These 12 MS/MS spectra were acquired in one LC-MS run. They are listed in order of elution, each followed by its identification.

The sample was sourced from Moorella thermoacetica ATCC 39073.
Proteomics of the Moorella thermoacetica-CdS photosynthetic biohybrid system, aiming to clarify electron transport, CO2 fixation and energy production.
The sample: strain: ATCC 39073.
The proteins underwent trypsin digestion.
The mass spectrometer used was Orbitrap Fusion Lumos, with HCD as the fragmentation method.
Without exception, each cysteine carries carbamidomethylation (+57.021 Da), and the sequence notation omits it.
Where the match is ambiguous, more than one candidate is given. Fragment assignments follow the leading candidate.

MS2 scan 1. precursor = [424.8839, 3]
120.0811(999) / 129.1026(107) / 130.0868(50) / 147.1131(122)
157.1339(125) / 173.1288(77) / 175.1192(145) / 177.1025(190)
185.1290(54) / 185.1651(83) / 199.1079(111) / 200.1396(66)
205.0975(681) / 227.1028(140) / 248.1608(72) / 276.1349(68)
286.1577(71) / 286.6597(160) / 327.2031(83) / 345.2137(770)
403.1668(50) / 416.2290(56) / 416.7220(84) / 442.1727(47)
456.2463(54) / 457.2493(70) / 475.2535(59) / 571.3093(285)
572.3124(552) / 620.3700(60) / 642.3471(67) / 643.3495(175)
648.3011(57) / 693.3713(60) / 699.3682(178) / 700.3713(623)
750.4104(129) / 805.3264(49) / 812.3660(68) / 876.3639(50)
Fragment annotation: {"175.1192": "y1 +R", "805.3264": "y7", "403.1668": "y7 2+", "876.3639": "y8 +A", "185.1290": "b2 +AL", "812.3660": "y8-CH4SO", "157.1339": "a2"}
Sequence: ALLVASGDM(+15.99)SHR [90%]
Modifications: oxidation on M9
Elemental formula: C52H89N17O18S
Theoretical neutral mass: 1271.6292 Da
Measured neutral mass: 1271.630 Da
Probably co-isolated: FGAPEPTK, charge 2, m/z 423.72; its peaks: y1 147.1131, b2 205.0975, y2 248.1608, b3 276.1349, y3 345.2137, y5 571.3093, y6 642.3471, y7 699.3682

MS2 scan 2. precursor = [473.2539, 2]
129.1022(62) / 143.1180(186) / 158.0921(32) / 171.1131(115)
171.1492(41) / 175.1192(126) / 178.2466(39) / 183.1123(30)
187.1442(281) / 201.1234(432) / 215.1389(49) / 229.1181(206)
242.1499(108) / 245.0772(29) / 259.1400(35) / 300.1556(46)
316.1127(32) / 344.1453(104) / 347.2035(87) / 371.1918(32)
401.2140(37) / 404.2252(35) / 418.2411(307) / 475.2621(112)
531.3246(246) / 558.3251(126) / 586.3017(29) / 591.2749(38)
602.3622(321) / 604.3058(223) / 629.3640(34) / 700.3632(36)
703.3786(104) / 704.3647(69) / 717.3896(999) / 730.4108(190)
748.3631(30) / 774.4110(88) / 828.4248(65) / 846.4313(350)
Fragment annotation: {"175.1192": "y1 +R", "347.2035": "y3 +AT", "418.2411": "y4 +A", "531.3246": "y5 +L", "602.3622": "y6 +A", "717.3896": "y7 +D", "846.4313": "y8 +E", "229.1181": "b2 +VE", "344.1453": "b3 +D", "158.0921": "y1-NH3", "259.1400": "y2-NH3", "401.2140": "y4-NH3", "700.3632": "y7-NH3", "828.4248": "y8-H2O", "201.1234": "a2", "245.0772": "internal-ED", "300.1556": "internal-DAL", "316.1127": "internal-EDA", "371.1918": "internal-DALA"}
Sequence: VEDALAATR [99%]
Modifications: none
Elemental formula: C39H68N12O15
Theoretical neutral mass: 944.4927 Da
Measured neutral mass: 944.493 Da
Probably co-isolated: GLAVEATAGR, charge 2, m/z 472.76; its peaks: b2 171.1131, b3 242.1499, y4 404.2252, y5 475.2621, y6 604.3058, y7 703.3786, y8 774.4110

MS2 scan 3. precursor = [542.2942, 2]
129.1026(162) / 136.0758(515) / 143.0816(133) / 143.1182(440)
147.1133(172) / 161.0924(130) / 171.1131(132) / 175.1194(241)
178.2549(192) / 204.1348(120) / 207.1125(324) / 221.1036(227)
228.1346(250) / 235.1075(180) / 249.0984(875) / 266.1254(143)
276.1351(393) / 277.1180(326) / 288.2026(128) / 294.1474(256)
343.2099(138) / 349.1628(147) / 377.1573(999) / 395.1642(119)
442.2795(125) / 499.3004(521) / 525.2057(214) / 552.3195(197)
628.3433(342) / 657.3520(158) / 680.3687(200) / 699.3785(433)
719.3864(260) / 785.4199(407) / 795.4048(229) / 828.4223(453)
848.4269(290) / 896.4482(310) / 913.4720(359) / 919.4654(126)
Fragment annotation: {"147.1133": "y1 +K", "204.1348": "y2 +G", "657.3520": "y6", "785.4199": "y8 +GA", "913.4720": "y10 +GA", "171.1131": "b2 +GL", "228.1346": "b3 +G", "129.1026": "y1-H2O", "896.4482": "y10-NH3", "919.4654": "b11-H2O", "143.1182": "a2"}
Sequence: GLGAGANPEIGK [99%]
Modifications: none
Elemental formula: C46H78N14O16
Theoretical neutral mass: 1082.5720 Da
Measured neutral mass: 1082.574 Da

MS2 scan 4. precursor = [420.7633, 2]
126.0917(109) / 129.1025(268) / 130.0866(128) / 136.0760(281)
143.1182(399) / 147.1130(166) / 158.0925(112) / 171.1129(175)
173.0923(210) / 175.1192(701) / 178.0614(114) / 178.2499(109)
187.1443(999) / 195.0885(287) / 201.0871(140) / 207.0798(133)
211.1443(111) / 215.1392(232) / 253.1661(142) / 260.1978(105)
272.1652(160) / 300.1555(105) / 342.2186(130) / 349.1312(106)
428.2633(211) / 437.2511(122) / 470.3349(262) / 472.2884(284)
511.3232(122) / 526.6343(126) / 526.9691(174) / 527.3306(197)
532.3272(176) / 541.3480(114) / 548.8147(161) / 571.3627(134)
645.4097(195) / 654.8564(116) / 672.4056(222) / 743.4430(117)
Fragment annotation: {"147.1130": "y1 +K", "260.1978": "y2 +I", "470.3349": "y4 +PI", "201.0871": "b2 +AE", "129.1025": "y1-H2O", "130.0866": "y1-NH3", "173.0923": "a2"}
Sequence: AEAVPIIK [90%]
Modifications: none
Elemental formula: C39H69N9O11
Theoretical neutral mass: 839.5117 Da
Measured neutral mass: 839.512 Da

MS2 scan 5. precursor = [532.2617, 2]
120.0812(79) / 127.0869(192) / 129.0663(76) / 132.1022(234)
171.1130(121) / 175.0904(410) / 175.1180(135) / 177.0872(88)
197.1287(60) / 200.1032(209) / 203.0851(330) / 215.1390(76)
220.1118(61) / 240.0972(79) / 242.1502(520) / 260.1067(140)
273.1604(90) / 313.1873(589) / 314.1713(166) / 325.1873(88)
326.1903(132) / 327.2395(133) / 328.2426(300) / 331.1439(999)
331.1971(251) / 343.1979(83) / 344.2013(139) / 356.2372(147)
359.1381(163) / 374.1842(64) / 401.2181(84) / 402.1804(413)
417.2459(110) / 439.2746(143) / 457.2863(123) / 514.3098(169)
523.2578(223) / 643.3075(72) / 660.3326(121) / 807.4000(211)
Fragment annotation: {"175.1180": "y1 +R", "417.2459": "y3 +LE", "660.3326": "y5 +QD", "807.4000": "y6 +F", "643.3075": "y5-NH3", "240.0972": "b2-NH3", "523.2578": "prec-H2O 2+", "120.0812": "immonium F"}
Sequence: QQFQDLER [90%]
Modifications: none
Elemental formula: C45H70N14O16
Theoretical neutral mass: 1062.5094 Da
Measured neutral mass: 1062.509 Da

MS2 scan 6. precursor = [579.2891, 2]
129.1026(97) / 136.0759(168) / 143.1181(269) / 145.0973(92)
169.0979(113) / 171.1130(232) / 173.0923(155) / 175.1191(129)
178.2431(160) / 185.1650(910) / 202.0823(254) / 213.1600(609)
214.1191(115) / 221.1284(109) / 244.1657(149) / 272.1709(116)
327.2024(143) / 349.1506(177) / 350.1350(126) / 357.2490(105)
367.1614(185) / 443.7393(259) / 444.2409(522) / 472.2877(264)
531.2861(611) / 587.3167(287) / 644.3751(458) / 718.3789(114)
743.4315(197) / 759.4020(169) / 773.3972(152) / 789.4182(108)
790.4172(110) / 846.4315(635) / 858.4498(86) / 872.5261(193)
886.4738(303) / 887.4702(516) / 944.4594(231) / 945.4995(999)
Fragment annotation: {"175.1191": "y1 +R", "272.1709": "y2 +P", "472.2877": "y4 +SL", "587.3167": "y5 +D", "773.3972": "y6 +W", "944.4594": "y8 +GN", "214.1191": "b2 +VN"}
Sequence: VNGNWDSLPR [90%]
Modifications: none
Elemental formula: C50H76N16O16
Theoretical neutral mass: 1156.5625 Da
Measured neutral mass: 1156.564 Da
Probably co-isolated: VIVSDLPGTTR, charge 2, m/z 579.33; its peaks: b2 213.1600, y5 531.2861, y6 644.3751, y7 759.4020, y8 846.4315, y9 945.4995

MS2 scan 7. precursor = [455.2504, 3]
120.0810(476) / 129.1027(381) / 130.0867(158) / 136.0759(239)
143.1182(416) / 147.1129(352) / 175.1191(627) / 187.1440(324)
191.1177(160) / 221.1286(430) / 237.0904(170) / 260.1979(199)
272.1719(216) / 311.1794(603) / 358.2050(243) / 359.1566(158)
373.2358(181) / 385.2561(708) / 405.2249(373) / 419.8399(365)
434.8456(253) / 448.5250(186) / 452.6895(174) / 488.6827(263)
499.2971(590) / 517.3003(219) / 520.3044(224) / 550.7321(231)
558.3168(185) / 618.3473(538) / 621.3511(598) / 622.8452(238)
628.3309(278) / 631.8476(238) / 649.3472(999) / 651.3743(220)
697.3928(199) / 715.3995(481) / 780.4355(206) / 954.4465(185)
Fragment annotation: {"147.1129": "y1 +K", "260.1979": "y2 +I", "517.3003": "y4 +EQ", "618.3473": "y5 +T", "715.3995": "y6 +P", "358.2050": "y6 2+", "558.3168": "y9 2+ +RPF", "631.8476": "y10 2+ +F", "405.2249": "b3 +TFR", "649.3472": "b5 +PF", "129.1027": "y1-H2O", "130.0867": "y1-NH3", "697.3928": "y6-H2O", "622.8452": "y10-H2O 2+", "221.1286": "a2", "621.3511": "a5", "359.1566": "internal-TEQ", "120.0810": "immonium F"}
Sequence: TFRPFPTEQIK [99%]
Modifications: none
Elemental formula: C64H98N16O17
Theoretical neutral mass: 1362.7296 Da
Measured neutral mass: 1362.729 Da

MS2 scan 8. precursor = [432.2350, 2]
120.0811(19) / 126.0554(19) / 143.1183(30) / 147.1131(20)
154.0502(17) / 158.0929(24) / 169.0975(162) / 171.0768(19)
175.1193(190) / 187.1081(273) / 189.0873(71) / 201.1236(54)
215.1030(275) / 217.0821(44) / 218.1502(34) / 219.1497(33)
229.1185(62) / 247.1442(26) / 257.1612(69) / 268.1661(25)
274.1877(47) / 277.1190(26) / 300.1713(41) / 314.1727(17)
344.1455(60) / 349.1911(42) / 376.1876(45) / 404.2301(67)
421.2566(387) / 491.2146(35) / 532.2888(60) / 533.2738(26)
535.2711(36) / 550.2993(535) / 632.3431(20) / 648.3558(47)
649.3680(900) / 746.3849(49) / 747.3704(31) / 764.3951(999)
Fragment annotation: {"175.1193": "y1 +R", "274.1877": "y2 +V", "421.2566": "y3 +F", "550.2993": "y4 +E", "649.3680": "y5 +V", "764.3951": "y6 +D", "215.1030": "b2 +VD", "314.1727": "b3 +V", "158.0929": "y1-NH3", "257.1612": "y2-NH3", "404.2301": "y3-NH3", "532.2888": "y4-H2O", "533.2738": "y4-NH3", "632.3431": "y5-NH3", "746.3849": "y6-H2O", "747.3704": "y6-NH3", "187.1081": "a2", "201.1236": "internal-VE-CO", "219.1497": "internal-FV-CO", "229.1185": "internal-VE", "247.1442": "internal-FV", "277.1190": "internal-EF", "344.1455": "internal-DVE", "376.1876": "internal-VEF", "491.2146": "internal-DVEF", "120.0811": "immonium F"}
Sequence: VDVEFVR [99%]
Modifications: none
Elemental formula: C39H62N10O12
Theoretical neutral mass: 862.4549 Da
Measured neutral mass: 862.455 Da

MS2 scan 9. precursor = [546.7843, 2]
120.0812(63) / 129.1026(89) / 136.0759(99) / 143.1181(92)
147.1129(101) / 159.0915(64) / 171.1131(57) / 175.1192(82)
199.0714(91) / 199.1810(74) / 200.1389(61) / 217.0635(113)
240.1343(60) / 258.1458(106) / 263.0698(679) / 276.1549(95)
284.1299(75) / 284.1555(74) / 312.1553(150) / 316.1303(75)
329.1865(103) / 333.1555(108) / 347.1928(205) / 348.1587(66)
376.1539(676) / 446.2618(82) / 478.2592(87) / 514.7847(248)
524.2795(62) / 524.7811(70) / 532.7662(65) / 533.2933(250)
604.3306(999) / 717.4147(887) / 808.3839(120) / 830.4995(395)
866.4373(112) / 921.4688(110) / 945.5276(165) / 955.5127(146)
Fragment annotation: {"147.1129": "y1 +K", "276.1549": "y2 +E", "347.1928": "y3 +A", "446.2618": "y4 +V", "533.2933": "y5 +S", "604.3306": "y6 +A", "717.4147": "y7 +I", "830.4995": "y8 +L", "945.5276": "y9 +D", "263.0698": "b2 +M(+15.99)D", "376.1539": "b3 +L", "129.1026": "y1-H2O", "258.1458": "y2-H2O", "199.0714": "b2-CH4SO", "312.1553": "b3-CH4SO", "348.1587": "a3", "514.7847": "prec-CH4SO 2+", "143.1181": "internal-VA-CO", "171.1131": "internal-VA"}
Sequence: M(+15.99)DLIASVAEK [99%]
Modifications: oxidation on M1
Elemental formula: C46H81N11O17S
Theoretical neutral mass: 1091.5533 Da
Measured neutral mass: 1091.554 Da

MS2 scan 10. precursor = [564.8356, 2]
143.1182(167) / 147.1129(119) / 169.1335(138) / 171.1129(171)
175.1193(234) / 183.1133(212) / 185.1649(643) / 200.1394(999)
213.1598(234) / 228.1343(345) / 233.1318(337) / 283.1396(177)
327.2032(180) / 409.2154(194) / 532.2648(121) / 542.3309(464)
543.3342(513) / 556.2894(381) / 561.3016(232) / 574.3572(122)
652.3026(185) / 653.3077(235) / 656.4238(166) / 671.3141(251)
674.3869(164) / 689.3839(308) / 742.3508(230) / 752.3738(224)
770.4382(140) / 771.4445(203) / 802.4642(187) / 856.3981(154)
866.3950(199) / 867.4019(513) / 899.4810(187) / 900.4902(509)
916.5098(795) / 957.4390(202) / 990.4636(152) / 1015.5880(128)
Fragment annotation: {"147.1129": "y1 +K", "574.3572": "y6", "689.3839": "y7 +D", "802.4642": "y8 +I", "916.5098": "y9 +N", "1015.5880": "y10 +V", "213.1598": "b2 +IV", "327.2032": "b3 +N", "899.4810": "y9-NH3", "185.1649": "a2"}
Sequence: IVNIDTAAALK [99%]
Modifications: none
Elemental formula: C50H89N13O16
Theoretical neutral mass: 1127.6550 Da
Measured neutral mass: 1127.657 Da

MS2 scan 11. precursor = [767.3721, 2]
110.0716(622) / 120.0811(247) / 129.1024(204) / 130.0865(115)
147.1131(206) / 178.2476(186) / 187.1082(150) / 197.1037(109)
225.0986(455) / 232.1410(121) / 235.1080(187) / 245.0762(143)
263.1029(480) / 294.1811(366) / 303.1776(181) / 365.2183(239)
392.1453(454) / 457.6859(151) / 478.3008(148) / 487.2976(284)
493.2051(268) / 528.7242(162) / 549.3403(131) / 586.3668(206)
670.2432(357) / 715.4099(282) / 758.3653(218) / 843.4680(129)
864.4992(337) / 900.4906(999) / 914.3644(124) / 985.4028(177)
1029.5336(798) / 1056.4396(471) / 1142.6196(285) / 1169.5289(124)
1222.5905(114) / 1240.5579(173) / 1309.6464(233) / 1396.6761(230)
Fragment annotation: {"147.1131": "y1 +K", "294.1811": "y2 +F", "365.2183": "y3 +A", "478.3008": "y4 +L", "549.3403": "y5 +A", "864.4992": "y8 +PFA", "1309.6464": "y12", "1396.6761": "y13 +S", "225.0986": "b2 +HS", "670.2432": "b6", "914.3644": "b8 +PF", "457.6859": "b8 2+", "985.4028": "b9 +A", "493.2051": "b9 2+", "1056.4396": "b10 +A", "528.7242": "b10 2+", "1169.5289": "b11 +L", "1240.5579": "b12 +A", "129.1024": "y1-H2O", "130.0865": "y1-NH3", "197.1037": "a2", "758.3653": "prec-H2O 2+", "110.0716": "immonium H", "120.0811": "immonium F"}
Sequence: HSSDNEPFAALAFK [99%]
Modifications: none
Elemental formula: C69H100N18O22
Theoretical neutral mass: 1532.7260 Da
Measured neutral mass: 1532.730 Da

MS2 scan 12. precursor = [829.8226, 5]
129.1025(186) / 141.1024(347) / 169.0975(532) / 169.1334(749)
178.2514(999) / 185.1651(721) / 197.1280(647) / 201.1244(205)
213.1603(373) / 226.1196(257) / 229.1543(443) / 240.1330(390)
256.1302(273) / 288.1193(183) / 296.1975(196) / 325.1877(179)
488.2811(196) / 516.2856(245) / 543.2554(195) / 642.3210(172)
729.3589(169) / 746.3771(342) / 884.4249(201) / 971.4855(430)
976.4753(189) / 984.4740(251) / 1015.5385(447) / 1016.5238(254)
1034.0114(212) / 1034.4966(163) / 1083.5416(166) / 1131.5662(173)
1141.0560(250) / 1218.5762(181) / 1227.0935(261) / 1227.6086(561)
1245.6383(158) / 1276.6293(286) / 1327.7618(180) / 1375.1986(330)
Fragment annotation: {"488.2811": "y4", "1015.5385": "y8", "884.4249": "y14 2+", "984.4740": "y16 2+ +TV", "1034.0114": "y17 2+ +V", "1083.5416": "y18 2+ +V", "1141.0560": "y19 2+ +D", "1227.0935": "y21 2+ +TA", "1276.6293": "y22 2+ +V", "213.1603": "b2 +LV", "746.3771": "b7", "971.4855": "b9 +PQ", "129.1025": "y1-H2O", "1218.5762": "y21-NH3 2+", "296.1975": "b3-H2O", "185.1651": "a2", "240.1330": "internal-PAA", "256.1302": "internal-SPA", "288.1193": "internal-TAD", "325.1877": "internal-PQV", "543.2554": "internal-PYGPQ"}
Sequence: LVTDPYGPQVSPAAPVVTADVVTVSHEHFDHNYLNNIK isolated at M+1 [90%]
Modifications: none
Elemental formula: C187H283N49O58
Theoretical neutral mass: 4143.0702 Da
Measured neutral mass: 4144.077 Da (M+1 peak)